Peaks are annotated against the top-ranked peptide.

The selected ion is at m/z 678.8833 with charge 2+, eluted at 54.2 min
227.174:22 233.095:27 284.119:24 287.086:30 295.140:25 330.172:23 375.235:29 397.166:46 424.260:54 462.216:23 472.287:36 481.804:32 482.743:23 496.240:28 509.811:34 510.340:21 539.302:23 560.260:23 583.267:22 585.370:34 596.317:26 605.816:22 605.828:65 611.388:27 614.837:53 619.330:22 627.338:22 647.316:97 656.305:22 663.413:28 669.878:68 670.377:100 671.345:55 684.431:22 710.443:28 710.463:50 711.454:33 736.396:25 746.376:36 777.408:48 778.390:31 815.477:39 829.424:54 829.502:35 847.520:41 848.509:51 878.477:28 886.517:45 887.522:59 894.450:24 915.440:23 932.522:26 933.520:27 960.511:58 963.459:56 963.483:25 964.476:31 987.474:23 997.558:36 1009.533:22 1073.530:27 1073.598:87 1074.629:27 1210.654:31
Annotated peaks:
mz,ion
397.166,b4
424.260,y7²⁺
472.287,y8-NH3²⁺
510.340,y4
605.828,b11²⁺
611.388,y5
647.316,b6
669.878,prec-H2O²⁺
670.377,prec-NH3²⁺
710.463,y6
746.376,b7
829.424,b8-H2O
829.502,y7-H2O
847.520,y7
932.522,a9
933.520,a9 M+1
960.511,b9
1073.598,b10
1210.654,b11
Assignment: (pyro)-QLDGIHVTILHK
Confidence: 99%
Other candidates: none close
Chemical formula: C62H101N17O17
Theoretical neutral mass: 1355.7561 Da
Error: -3.0 ppm
Cleavages seen: 8 of 11
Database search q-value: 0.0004
Source protein: Pro-interleukin-16 (IL16, Q14005)
Species: Homo sapiens
Observed mass: 1355.752 Da
Order taken from the database: Q1-G4

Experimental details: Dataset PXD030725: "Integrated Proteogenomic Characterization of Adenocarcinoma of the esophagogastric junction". Taxonomy: Homo sapiens. Conditions of this sample: material: esophagogastric junction tissue. Proteolytic enzyme: trypsin. The mass spectrometer was autoflex.